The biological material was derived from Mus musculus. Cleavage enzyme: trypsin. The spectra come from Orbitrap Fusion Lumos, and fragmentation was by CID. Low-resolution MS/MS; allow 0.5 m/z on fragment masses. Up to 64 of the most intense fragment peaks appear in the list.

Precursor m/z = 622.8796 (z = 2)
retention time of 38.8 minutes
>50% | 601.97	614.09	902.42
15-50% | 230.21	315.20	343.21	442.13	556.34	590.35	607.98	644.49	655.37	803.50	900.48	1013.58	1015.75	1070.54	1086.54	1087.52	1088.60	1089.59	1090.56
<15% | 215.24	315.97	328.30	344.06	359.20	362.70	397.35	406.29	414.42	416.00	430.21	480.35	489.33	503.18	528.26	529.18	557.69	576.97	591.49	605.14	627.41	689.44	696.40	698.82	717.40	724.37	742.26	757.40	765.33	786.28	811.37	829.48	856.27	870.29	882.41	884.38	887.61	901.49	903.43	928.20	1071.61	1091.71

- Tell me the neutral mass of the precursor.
  By the relation M = (m/z − 1.00728) × 2, M is 1243.745 Da.

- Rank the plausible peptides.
  [+229.1629]-IVNVSSALGR
Probability: 99%

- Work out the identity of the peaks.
  503.18: y(5)
590.35: y(6)
689.44: y(7)
803.50: y(8)
902.42: y(9)
343.21: b(1)
442.13: b(2)
556.34: b(3)
655.37: b(4)
829.48: b(6)
900.48: b(7)
1013.58: b(8)
1070.54: b(9)
786.28: y(8)-NH3
884.38: y(9)-H2O
724.37: b(5)-H2O
811.37: b(6)-H2O
882.41: b(7)-H2O
315.20: a(1)
414.42: a(2)
528.26: a(3)
627.41: a(4)
614.09: precursor-H2O++
591.49: y(6) isotope
901.49: b(7) isotope
903.43: y(9) isotope
1071.61: b(9) isotope

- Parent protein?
  17-beta-hydroxysteroid dehydrogenase type 6 (Hsd17b6, Q9R092), residues 159 to 168.

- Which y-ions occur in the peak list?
  y5, y6, y7, y8 and y9.

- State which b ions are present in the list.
  b1, b2, b3, b4, b6, b7, b8 and b9.

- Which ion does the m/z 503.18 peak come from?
  The signal at m/z 503.18 corresponds to y(5), namely the last 5 residues (SALGR), charge 1+.